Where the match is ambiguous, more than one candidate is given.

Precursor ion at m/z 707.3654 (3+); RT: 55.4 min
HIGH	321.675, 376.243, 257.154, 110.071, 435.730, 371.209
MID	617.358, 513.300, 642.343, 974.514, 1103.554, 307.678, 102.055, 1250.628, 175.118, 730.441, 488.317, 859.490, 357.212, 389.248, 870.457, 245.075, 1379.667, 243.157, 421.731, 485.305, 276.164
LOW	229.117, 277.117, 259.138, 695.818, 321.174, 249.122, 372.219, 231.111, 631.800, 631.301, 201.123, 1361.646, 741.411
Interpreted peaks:
m/z 175.118: y1+
m/z 276.164: y2+
m/z 389.248: y3+
m/z 488.317: y4+
m/z 617.358: y5+
m/z 730.441: y6+
m/z 859.490: y7+
m/z 974.514: y8+
m/z 1103.554: y9+
m/z 1250.628: y10+
m/z 1379.667: y11+
m/z 376.243: b1+
m/z 513.300: b2+
m/z 257.154: b2++
m/z 642.343: b3+
m/z 321.675: b3++
m/z 741.411: b4+
m/z 371.209: b4++
m/z 870.457: b5+
m/z 435.730: b5++
m/z 631.301: b8++
m/z 695.818: b9++
m/z 259.138: y2-NH3+
m/z 372.219: y3-NH3+
m/z 357.212: y6-NH3++
m/z 421.731: y7-NH3++
m/z 1361.646: y11-H2O+
m/z 485.305: a2+
m/z 201.123: int EV-CO
m/z 229.117: int EV
m/z 245.075: int ED
m/z 249.122: int EF-CO
m/z 277.117: int EF
m/z 102.055: immonium E
m/z 110.071: immonium H
m/z 631.800: b8++ iso1
Possible peptides:
- (+304.21)-AHEVEFEDEIEVLTR - confident, 99%
Modified residues: an iTRAQ 8-plex tag on the N-terminus | Elemental formula: C86[13C]7H146N23[15N]O32 | Theoretical neutral mass: 2119.0740 Da | Mass error: +0.2 ppm | Matched intensity: 95% | Cleavages seen: 14 of 14 | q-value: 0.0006

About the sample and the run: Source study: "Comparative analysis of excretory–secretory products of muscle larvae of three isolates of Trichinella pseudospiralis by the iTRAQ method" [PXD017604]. Biological source: Trichinella pseudospiralis. Sample details: material: excretory-secretory products of muscle larvae; time: muscle larva stage; isolates mixed: USA, Australia, Russia (2 channels each). Protein digestion was performed with trypsin. For these measurements the instrument was Q Exactive.